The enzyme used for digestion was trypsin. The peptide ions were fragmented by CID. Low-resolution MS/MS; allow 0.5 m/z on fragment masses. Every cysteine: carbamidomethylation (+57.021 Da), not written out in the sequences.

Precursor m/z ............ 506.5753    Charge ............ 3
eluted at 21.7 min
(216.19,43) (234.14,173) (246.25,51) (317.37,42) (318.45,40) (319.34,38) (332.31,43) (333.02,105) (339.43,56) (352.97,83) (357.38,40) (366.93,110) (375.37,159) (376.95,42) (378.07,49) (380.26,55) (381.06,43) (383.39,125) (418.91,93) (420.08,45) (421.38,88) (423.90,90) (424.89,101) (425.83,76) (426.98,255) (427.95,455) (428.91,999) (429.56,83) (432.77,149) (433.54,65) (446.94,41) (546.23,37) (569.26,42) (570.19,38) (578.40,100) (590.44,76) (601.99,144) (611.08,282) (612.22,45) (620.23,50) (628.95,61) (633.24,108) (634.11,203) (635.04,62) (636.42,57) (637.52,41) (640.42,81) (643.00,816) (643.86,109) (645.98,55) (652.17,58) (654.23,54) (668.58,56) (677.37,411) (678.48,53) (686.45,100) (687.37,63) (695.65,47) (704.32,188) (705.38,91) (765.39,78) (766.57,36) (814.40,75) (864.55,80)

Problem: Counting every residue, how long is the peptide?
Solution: The peptide is 13 residues long.

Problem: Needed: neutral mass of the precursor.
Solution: Multiplying (m/z − 1.00728) by 3 gives a neutral mass of 1516.704 Da.

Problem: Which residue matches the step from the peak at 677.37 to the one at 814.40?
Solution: Between the peaks lies a gap of 137.03, matching histidine (H), for which the residue mass is 137.06.

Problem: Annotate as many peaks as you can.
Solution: 216.19 y2-H2O, 234.14 y2, 352.97 b6(2+), 421.38 b7(2+), 428.91 b11(3+), 578.40 b10(2+), 590.44 y5, 633.24 b5, 643.00 b11(2+), 677.37 y6, 678.48 y6 iso1, 704.32 b6, 705.38 b6 iso1, 814.40 y7

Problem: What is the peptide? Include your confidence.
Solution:
1. M[+15.9949]RSQNAHSLNESK [99%]

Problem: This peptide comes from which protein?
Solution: Putative DNA protection during starvation or oxydative stress transcription regulator protein (dps, Q6MJZ6, Bdellovibrio bacteriovorus), residues 1 to 13.

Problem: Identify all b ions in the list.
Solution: b5, b6, b7, b10 and b11.

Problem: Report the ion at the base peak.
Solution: That peak, m/z 428.91, is b11(3+): the first 11 residues (MRSQNAHSLNE), charge 3+.

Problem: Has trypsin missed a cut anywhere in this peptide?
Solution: 1 altogether: after R2.